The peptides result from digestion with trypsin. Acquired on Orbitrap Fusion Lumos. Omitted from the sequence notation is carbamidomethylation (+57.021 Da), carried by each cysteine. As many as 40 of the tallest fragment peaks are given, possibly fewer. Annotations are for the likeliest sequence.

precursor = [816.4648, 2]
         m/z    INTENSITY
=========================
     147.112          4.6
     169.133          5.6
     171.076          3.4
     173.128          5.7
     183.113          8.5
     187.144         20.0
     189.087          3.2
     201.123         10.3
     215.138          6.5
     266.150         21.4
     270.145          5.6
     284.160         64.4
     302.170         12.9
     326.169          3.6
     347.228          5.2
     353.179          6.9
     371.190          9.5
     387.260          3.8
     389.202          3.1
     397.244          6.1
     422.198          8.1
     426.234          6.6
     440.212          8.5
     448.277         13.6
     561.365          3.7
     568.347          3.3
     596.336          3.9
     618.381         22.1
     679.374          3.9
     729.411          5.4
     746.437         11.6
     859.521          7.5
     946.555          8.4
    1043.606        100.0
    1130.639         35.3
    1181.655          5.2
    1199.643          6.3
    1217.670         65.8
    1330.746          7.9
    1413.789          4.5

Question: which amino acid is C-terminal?
The residue is lysine (K).

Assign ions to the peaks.
147.11 y1, 171.08 internal ST-H2O, 173.13 a2, 183.11 b2-H2O, 187.14 internal TI-CO, 189.09 internal ST, 201.12 b2, 215.14 internal TI, 284.16 b3-H2O, 302.17 b3, 347.23 y3, 389.20 internal STIS, 397.24 b4-H2O, 426.23 internal PSLQ, 448.28 y4, 561.37 y5, 596.34 internal PSLQGL, 618.38 y6, 729.41 y7-NH3, 746.44 y7, 859.52 y8, 946.56 y9, 1043.61 y10, 1130.64 y11, 1217.67 y12, 1330.75 y13, 1413.79 y14-H2O

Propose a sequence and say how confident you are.
- ISTISSPSLQGLTSLK 99%